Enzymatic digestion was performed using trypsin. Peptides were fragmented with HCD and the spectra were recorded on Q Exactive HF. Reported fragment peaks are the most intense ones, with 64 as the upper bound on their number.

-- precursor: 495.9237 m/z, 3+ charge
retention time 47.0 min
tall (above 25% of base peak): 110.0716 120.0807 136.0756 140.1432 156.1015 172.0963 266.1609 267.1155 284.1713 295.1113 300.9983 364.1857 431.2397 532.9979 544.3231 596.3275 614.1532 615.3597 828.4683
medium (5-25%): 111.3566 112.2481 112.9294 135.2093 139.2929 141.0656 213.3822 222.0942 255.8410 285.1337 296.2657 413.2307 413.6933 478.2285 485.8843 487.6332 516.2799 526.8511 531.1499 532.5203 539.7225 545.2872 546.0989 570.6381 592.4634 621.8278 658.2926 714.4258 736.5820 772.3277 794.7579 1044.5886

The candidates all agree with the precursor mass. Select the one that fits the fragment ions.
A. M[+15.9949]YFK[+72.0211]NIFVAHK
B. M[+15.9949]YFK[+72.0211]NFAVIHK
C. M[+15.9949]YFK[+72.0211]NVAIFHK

Option C. b and y ion matches: 5 for A, 5 for B and 8 for C.

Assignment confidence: 0.85
Explained peaks: Imm-H (110.0716), Imm-F (120.0807), Imm-Y (136.0756), y2-H2O (266.1609), y2 (284.1713), y3-H2O (413.2307), y3 (431.2397), y4 (544.3231), y5 (615.3597), b4 (658.2926), y6 (714.4258), b5 (772.3277), y7 (828.4683)